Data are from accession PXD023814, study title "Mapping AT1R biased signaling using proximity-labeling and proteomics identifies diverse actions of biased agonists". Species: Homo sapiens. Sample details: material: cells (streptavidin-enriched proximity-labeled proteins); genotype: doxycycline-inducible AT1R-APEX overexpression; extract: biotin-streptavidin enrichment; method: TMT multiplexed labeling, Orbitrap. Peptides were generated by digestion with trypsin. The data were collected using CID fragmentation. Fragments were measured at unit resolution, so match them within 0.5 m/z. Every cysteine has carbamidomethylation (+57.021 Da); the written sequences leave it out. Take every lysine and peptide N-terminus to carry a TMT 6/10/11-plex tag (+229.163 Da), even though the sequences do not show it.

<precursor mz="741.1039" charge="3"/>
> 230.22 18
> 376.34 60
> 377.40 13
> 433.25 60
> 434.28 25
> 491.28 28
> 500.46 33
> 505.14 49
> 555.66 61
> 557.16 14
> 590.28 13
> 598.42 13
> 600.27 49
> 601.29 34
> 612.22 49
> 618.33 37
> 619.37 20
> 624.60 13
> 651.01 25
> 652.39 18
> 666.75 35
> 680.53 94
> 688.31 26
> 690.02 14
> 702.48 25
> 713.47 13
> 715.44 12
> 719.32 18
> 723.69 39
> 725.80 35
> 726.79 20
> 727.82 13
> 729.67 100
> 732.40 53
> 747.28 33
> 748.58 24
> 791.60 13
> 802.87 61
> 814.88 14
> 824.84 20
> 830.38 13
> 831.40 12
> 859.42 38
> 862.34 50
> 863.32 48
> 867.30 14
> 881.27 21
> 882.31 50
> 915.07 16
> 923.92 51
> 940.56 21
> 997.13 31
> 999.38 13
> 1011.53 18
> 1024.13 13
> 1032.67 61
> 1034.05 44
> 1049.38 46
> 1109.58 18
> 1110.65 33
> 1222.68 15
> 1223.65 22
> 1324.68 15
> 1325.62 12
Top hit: LLRPSLAELHDELEK
Certainty: firm
PTMs: only the fixed ones; Share of listed intensity explained: 36%; Source protein: Solute carrier family 12 member 2 (SLC12A2, P55011); Location: 238-252; Measured neutral mass: 2220.290 Da; Order not shown by the fragments: L1-S5, L6-E8
Ions assigned: y1 at 376.34, y2 at 505.14, y3 at 618.33, y4 at 747.28, y5 at 862.34, y6 at 999.38, y7++ at 557.16, y10++ at 713.47, b8 at 1109.58, b8++ at 555.66, b9 at 1222.68, b10++ at 680.53, b12++ at 802.87, b13++ at 859.42, b14++ at 923.92, b7++ or y6-H2O++ at 491.28, b3 or b9++ at 612.22, y1 M+1 at 377.40, y3 M+1 at 619.37